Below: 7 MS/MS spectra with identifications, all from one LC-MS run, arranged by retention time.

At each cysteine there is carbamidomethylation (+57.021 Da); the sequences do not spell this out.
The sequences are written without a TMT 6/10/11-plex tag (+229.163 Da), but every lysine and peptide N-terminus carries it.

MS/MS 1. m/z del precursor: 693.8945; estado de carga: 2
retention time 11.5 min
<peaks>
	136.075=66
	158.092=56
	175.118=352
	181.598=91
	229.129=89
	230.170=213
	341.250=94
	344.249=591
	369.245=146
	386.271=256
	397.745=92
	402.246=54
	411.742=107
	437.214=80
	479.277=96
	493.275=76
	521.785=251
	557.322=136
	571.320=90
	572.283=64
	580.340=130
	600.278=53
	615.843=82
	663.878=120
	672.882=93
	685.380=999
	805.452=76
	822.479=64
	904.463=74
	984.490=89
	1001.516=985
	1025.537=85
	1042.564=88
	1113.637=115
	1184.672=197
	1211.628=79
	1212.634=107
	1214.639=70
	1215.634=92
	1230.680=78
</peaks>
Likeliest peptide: RPGGPQYGVAR 99%
Explained intensity: 65% | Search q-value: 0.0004 | From protein: Protein-tyrosine kinase 2-beta (Ptk2b, P70600)
Identified fragments: precursor-17(2+) = 685.380; y10 = 1001.516; y1 = 175.118; b1 = 386.271; b8(2+) = 521.785; cleaved tag = 230.170; b4-17 = 580.340; b6(2+) = 411.742; b9(2+) = 571.320; y10-17 = 984.490; y2-17 = 229.129; b8 = 1042.564; b8-17 = 1025.537; PGGPQ internal = 437.214; b6-17 = 805.452; b7(2+) = 493.275; y9 = 904.463; Y immonium = 136.075; b6 = 822.479; y1-17 = 158.092; y4 = 402.246; PGGPQY internal = 600.278

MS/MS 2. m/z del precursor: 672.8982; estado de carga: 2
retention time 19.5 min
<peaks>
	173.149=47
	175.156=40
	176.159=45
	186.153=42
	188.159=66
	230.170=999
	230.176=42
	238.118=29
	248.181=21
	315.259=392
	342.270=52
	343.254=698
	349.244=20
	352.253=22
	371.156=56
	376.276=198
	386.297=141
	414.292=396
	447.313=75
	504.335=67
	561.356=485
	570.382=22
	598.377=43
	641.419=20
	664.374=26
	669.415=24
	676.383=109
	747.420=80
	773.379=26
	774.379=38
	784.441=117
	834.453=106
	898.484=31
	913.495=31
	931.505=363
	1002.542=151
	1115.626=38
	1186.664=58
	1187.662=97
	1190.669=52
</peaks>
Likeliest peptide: LAPSADGGAK 99%
Explained intensity: 86% | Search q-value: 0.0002 | From protein: Metallo-beta-lactamase domain-containing protein 1 (Mblac1, Q6AYD1)
Identified fragments: cleaved tag = 230.170; b1 = 343.254; y4 = 561.356; b2 = 414.292; a1 = 315.259; y8 = 931.505; y1 = 376.276; y9 = 1002.542; a2 = 386.297; b6 = 784.441; y5 = 676.383; y7 = 834.453; y6 = 747.420; y2 = 447.313; y3 = 504.335; PSAD internal = 371.156; b4 = 598.377; b8 = 898.484; y8-18 = 913.495; b5 = 669.415; a4 = 570.382; a5 = 641.419

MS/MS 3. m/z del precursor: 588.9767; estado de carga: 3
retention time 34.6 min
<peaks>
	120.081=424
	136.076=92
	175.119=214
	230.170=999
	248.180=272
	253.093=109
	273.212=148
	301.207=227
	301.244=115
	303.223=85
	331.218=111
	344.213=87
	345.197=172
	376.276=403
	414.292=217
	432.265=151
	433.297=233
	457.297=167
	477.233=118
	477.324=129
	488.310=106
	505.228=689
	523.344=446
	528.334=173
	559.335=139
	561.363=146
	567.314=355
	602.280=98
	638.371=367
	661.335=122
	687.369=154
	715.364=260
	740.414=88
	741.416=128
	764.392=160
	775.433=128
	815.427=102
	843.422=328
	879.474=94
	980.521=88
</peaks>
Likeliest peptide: DCPLQFHDFK 99%
Explained intensity: 54% | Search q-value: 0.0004
Identified fragments: cleaved tag = 230.170; b2 = 505.228; y2 = 523.344; F immonium = 120.081; y1 = 376.276; y3 = 638.371; b5 = 843.422; b4 = 715.364; b1 = 345.197; a4 = 687.369; y4 = 775.433; a2 = 477.233; a5 = 815.427; b3 = 602.280

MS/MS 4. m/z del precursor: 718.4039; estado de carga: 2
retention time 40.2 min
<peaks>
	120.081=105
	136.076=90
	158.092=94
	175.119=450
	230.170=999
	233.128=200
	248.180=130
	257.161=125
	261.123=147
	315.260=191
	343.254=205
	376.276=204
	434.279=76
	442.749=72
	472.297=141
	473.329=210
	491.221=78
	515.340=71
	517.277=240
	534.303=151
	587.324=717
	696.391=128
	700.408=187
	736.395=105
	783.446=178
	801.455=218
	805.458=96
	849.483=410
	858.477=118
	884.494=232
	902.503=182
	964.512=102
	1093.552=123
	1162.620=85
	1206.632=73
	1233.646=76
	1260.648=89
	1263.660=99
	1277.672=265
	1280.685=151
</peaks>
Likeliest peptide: LEDLTTPYVR 99%
Explained intensity: 73% | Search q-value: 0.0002
Identified fragments: cleaved tag = 230.170; b3 = 587.324; y1 = 175.119; y7 = 849.483; y4-17 = 517.277; b6-18 = 884.494; b5 = 801.455; b1 = 343.254; PY-28 internal = 233.128; a1 = 315.260; b4 = 700.408; b6 = 902.503; b5-18 = 783.446; y4 = 534.303; PY internal = 261.123; b2 = 472.297; y2-17 = 257.161; y9 = 1093.552; y6 = 736.395; y8 = 964.512; y1-17 = 158.092; Y immonium = 136.076; b8 = 1162.620

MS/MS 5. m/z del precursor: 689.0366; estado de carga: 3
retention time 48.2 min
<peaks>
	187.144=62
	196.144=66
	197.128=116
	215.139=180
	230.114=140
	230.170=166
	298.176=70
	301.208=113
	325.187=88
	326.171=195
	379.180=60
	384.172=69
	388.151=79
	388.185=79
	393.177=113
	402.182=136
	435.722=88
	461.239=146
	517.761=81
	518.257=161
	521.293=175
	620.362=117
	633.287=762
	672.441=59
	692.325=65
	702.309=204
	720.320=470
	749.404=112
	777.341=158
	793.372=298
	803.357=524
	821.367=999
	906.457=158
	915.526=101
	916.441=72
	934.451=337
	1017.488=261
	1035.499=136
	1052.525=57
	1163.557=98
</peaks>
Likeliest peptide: YQVEQCINEASIIIR 90%
Explained intensity: 11% | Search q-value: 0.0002 | From protein: Spermatid perinuclear RNA-binding protein (Strbp, Q9JKU6)
Identified fragments: b2 = 521.293; cleaved tag = 230.170; b3 = 620.362; y5(2+) = 301.208; b4 = 749.404; y8 = 915.526; y6 = 672.441

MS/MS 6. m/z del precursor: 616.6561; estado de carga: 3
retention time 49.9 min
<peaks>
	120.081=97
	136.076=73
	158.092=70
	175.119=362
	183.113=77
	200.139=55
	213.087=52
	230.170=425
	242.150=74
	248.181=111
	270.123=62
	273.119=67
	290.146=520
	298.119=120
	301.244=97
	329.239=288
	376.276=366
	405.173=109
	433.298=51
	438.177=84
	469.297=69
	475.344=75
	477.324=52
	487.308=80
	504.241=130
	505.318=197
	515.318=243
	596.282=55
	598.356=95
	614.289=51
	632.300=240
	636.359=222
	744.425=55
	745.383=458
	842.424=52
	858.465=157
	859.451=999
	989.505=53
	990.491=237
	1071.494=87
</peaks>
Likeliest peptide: VWTQDMILQVDDR 99%
Explained intensity: 71% | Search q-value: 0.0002 | From protein: Epidermal growth factor receptor kinase substrate 8 (Eps8, F1M3L7)
Identified fragments: b5 = 859.451; y2 = 290.146; y6 = 745.383; cleaved tag = 230.170; y1 = 175.119; b1 = 329.239; b2 = 515.318; y5 = 632.300; b6 = 990.491; y7 = 858.465; y4 = 504.241; y3 = 405.173; a1 = 301.244; b3-18 = 598.356; LQ internal = 242.150; y1-17 = 158.092; y2-17 = 273.119; b4 = 744.425; y8 = 989.505; b5-17 = 842.424; y5-18 = 614.289

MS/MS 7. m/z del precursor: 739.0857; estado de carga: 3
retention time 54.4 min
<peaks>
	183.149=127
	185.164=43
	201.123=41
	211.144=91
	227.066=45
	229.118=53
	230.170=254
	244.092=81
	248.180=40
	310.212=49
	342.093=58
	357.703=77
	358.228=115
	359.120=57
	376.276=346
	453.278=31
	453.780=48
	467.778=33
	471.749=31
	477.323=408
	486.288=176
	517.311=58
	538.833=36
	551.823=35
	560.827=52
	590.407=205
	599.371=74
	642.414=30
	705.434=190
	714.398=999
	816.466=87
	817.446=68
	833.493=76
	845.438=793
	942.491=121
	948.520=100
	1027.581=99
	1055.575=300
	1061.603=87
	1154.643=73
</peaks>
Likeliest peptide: QQLDMPLVLDQDLTK 99%
Explained intensity: 89% | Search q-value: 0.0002 | From protein: Olfactory marker protein (Omp, P08523)
Identified fragments: b4 = 714.398; b5 = 845.438; y2 = 477.323; y1 = 376.276; b7 = 1055.575; cleaved tag = 230.170; y3 = 590.407; y4 = 705.434; b2 = 486.288; PL-28 internal = 183.149; b6 = 942.491; b1 = 358.228; y6 = 948.520; a7 = 1027.581; PL internal = 211.144; y5-17 = 816.466; y7 = 1061.603; DQ internal = 244.092; y5 = 833.493; b3 = 599.371; b8 = 1154.643; a5 = 817.446; DQD internal = 359.120; LD internal = 229.118; PLV internal = 310.212; LD-28 internal = 201.123

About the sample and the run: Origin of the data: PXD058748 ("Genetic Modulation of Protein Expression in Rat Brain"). Organism(s): Rattus norvegicus. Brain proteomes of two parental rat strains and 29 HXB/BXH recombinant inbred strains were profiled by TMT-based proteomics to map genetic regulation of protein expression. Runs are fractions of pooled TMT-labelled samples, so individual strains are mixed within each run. Sample details: material: whole brain. The digest was prepared with trypsin. How were the spectra acquired? On Orbitrap Fusion, using HCD.